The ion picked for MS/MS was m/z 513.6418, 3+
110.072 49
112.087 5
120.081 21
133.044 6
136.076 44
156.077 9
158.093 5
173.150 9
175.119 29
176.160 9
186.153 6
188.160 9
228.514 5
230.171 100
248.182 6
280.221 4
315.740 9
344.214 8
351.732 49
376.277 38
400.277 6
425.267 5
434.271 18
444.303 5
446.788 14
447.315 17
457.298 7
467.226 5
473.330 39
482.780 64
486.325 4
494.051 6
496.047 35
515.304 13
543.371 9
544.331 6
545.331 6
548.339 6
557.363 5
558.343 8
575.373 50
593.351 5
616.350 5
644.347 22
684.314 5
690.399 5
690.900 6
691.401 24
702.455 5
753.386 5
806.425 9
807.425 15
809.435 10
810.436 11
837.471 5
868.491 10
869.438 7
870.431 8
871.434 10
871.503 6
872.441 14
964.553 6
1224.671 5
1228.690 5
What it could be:
* (tmt)-K(tmt)DFN(deam)QAK(tmt) - confident
Share of listed intensity explained: 40% | Bonds covered: 5 of 6 | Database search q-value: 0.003 | Neutral mass: 1537.904 Da
Marked peaks: {"imm(F)": 120.08, "whole tag": 230.17, "b2++": 351.73, "y1": 376.28, "b3++": 425.27, "y2": 447.32, "b4++": 482.78, "y3-H2O": 557.36, "y3-NH3": 558.34, "y3": 575.37, "y4": 690.40, "b2": 702.46, "y5": 837.47, "b4": 964.55}

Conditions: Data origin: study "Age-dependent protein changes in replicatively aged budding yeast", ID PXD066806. This one is from Saccharomyces cerevisiae. Sample conditions: strain: BY4743 (diploid); material: isolated nuclei. Enzyme used for proteolysis: trypsin. Acquired on Q Exactive.